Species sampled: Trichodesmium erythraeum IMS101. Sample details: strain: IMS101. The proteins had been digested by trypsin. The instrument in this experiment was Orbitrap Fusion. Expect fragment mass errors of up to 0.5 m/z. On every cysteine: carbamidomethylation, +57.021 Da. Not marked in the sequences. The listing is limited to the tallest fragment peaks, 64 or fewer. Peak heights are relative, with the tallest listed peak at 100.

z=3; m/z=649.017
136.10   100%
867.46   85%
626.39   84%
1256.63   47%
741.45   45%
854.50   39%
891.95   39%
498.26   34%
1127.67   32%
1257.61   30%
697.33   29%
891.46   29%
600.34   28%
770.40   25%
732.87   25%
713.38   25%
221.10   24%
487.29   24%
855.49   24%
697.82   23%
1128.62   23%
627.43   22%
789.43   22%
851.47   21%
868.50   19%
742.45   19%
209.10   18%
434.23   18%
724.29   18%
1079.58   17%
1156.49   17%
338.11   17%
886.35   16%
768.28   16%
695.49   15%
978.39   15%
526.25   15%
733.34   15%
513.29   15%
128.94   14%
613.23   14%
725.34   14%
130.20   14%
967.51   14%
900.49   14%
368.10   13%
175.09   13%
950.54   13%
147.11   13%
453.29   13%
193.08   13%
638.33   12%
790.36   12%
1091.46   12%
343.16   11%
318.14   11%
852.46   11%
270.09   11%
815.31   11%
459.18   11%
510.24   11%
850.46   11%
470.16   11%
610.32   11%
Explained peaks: 147.11 (y1) | 513.29 (y4) | 626.39 (y5) | 741.45 (y6) | 854.50 (y7) | 967.51 (y8) | 1127.67 (y9) | 1256.63 (y10) | 697.33 (y11^2+) | 732.87 (y12^2+) | 789.43 (y13^2+) | 891.95 (y15^2+) | 221.10 (b2) | 368.10 (b3) | 978.39 (b8) | 1091.46 (b9) | 950.54 (y8-NH3) | 193.08 (a2) | 136.10 (imm. Y) | 627.43 (y5 isotope) | 742.45 (y6 isotope) | 855.49 (y7 isotope) | 1128.62 (y9 isotope) | 1257.61 (y10 isotope)
Best hit: YGFIAHECILDLRPLK [high]
Formula: C90H141N23O23S
Matched intensity: 49%
Bond coverage: 13 of 15
Source protein: Glycine dehydrogenase (decarboxylating) (gcvP, Q10UY1)
Protein positions: 822-837
Protein's organism: Trichodesmium erythraeum
Measured neutral mass: 1944.029 Da